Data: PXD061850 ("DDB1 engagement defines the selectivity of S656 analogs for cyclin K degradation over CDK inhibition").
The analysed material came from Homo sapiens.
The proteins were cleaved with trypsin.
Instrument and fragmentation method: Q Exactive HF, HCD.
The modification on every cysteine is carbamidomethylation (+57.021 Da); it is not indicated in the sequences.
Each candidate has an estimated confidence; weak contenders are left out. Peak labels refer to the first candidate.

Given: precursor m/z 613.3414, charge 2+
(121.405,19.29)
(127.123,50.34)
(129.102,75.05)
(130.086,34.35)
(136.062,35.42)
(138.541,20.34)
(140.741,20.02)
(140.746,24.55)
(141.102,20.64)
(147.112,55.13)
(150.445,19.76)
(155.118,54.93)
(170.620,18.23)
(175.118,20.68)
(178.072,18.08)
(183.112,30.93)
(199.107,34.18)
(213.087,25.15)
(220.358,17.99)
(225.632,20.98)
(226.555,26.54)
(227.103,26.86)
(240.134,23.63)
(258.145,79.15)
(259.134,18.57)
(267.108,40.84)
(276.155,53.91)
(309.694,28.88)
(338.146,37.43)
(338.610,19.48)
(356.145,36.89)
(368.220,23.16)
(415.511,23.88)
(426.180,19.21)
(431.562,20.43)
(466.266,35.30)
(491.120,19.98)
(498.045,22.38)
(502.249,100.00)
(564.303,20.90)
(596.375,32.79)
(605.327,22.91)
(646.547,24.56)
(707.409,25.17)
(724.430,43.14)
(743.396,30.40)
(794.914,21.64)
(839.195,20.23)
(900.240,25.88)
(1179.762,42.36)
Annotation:
127.123  a(1)
129.102  y(1)-H2O
130.086  y(1)-NH3
147.112  y(1)
155.118  b(1)
258.145  y(2)-H2O
276.155  y(2)
356.145  int. PEE
466.266  b(4)-NH3
502.249  y(4)
596.375  b(5)
707.409  b(6)-NH3
724.430  b(6)
743.396  y(6)
Peptide call: (+26.02)-KTQVLQPEEK
Match confidence: speculative, 30%
Neutral mass: 1224.668 Da